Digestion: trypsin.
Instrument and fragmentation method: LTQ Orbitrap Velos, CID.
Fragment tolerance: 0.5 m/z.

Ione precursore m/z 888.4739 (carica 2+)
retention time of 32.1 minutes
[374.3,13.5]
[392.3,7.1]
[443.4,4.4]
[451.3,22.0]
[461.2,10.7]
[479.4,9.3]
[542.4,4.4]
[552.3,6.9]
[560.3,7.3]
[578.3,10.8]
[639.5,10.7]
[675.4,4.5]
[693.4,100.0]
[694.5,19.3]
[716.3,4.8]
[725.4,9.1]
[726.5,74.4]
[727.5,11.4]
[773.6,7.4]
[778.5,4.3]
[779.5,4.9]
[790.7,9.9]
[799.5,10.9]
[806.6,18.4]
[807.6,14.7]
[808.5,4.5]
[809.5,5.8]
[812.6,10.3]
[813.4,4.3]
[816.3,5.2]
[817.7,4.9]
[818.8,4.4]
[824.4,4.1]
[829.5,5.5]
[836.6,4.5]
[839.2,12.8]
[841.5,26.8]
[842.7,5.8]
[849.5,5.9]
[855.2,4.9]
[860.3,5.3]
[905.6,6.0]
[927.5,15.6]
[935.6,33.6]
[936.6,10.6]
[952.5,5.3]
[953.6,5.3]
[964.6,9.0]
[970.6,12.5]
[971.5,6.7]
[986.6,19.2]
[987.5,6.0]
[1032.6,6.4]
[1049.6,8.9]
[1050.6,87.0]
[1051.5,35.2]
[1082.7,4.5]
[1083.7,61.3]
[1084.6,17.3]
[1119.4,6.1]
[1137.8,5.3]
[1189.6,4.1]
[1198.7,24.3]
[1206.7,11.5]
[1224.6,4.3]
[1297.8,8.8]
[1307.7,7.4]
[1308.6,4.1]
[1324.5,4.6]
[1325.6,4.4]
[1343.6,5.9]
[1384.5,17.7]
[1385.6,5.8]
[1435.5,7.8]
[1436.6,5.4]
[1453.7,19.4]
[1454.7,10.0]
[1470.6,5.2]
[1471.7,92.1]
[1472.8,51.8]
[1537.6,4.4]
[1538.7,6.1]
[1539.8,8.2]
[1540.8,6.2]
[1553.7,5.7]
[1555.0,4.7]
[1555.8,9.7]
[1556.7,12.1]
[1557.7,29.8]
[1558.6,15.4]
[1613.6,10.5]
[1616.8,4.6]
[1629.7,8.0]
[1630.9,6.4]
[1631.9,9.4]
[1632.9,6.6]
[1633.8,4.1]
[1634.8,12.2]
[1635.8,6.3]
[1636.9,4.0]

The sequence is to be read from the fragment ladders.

The precursor at m/z 888.4739, charge 2+, has a neutral mass of 1774.933 Da.

Beginning at water plus a proton (19.018), read the y ions from the C-terminus:
y2 552.3: +533.3 = maybe K(+304.21) + T; order not shown
y3 639.5: +87.2 = S
y4 726.5: +87.0 = S
y5 841.5: +115.0 = D
y6 970.6: +129.1 = E
y7 1083.7: +113.1 = L/I
y8 1198.7: +115.0 = D
y9 1297.8: +99.1 = V
Subtract the last y ion from the whole peptide (MH+): 478.1 = possibly S + S, after taking off the terminal +304.21

b series read N-terminus first; origin at a proton (1.007):
b1 392.3: +391.3 = S with the terminal +304.21
b2 479.4: +87.1 = S
b3 578.3: +98.9 = V
b4 693.4: +115.1 = D
b5 806.6: +113.2 = L/I
b6 935.6: +129.0 = E
b7 1050.6: +115.0 = D
b9 1224.6: +174.0 = possibly S + S
From the last b ion to the whole peptide (MH+, less water): 533.3 = maybe K(+304.21) + T; order not shown

These singly charged ions give only part of the sequence: (+304.21)-SSVDLEDSS<533.3>. I and L are not distinguished.

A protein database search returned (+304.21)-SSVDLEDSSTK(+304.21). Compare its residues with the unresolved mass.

Gap 533.3 -> TK(+304.21) (533.348)
Peptide mass: 1774.941 Da (calculated).

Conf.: very high
Fragment assignments:
392.3 → b1
451.3 → a2 or y1
461.2 → b2-H2O
479.4 → b2
542.4 → y7²⁺
552.3 → y2
560.3 → b3-H2O
578.3 → b3
639.5 → y3
675.4 → b4-H2O
693.4 → b4
694.5 → b4 13C
726.5 → y4
727.5 → y4 13C
778.5 → a5
806.6 → b5
824.4 → y5-NH3
841.5 → y5
842.7 → y5 13C
935.6 → b6
936.6 → b6 13C
952.5 → y6-H2O
970.6 → y6
971.5 → y6 13C
1032.6 → b7-H2O
1050.6 → b7
1051.5 → b7 13C
1083.7 → y7
1084.6 → y7 13C
1198.7 → y8
1224.6 → b9
1297.8 → y9
1307.7 → b10-H2O
1308.6 → b10-H2O 13C